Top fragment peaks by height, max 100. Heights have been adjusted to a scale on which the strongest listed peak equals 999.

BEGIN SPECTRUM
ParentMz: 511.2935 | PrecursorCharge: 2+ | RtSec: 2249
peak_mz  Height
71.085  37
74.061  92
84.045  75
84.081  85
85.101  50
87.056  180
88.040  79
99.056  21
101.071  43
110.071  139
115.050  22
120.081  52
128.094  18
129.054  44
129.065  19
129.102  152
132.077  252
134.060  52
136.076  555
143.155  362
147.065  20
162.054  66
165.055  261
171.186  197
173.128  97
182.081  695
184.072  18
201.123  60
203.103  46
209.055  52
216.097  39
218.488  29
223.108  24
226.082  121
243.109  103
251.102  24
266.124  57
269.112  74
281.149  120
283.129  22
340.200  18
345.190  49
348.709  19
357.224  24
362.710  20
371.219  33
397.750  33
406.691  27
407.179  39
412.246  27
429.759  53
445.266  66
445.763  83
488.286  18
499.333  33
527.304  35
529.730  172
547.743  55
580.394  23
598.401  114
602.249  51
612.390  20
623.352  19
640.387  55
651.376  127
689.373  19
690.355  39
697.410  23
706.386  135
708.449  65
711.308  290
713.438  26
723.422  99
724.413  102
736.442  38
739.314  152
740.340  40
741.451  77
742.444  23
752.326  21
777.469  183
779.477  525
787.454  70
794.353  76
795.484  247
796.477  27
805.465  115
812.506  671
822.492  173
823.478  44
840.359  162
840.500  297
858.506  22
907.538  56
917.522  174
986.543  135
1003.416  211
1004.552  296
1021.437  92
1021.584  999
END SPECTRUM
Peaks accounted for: 182.08 y1 +Y | 281.15 y2 +V | 651.38 y5 +RLT | 779.48 y6 +K | 907.54 y7 +Q | 243.11 b2 +NQ | 527.30 b4 +KR | 640.39 b5 +L | 371.22 b6 2+ +T | 840.50 b7 +V | 445.27 y7-H2O 2+ | 445.76 y7-NH3 2+ | 226.08 b2-NH3 | 723.42 b6-H2O | 724.41 b6-NH3 | 362.71 b6-NH3 2+ | 822.49 b7-H2O | 823.48 b7-NH3 | 412.25 b7-NH3 2+ | 87.06 a1 | 612.39 a5 | 812.51 a7 | 1021.58 parent | 499.33 internal-KRLT | 74.06 immonium T | 84.05 immonium Q-NH3 | 84.08 immonium K-NH3 | 101.07 immonium Q | 136.08 immonium Y
Rank 1: NQKRLTVY, 0.99
Modifications: none; Molecular formula: C45H76N14O13; Monoisotopic mass: 1020.5716 Da; Explained intensity: 49%; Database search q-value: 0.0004; Taxon: Homo sapiens; Measured neutral mass: 1020.572 Da; Order not fixed by the main ion series: none

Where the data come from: The biological source of the sample is Homo sapiens. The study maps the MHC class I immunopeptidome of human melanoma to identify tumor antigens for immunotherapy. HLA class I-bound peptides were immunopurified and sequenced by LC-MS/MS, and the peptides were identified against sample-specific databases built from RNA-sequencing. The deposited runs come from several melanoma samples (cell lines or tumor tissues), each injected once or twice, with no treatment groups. Sample details: extract: MHC class I immunoprecipitated peptides. Peptides analyzed as is, no protease digest. Source instrument: orbitrap.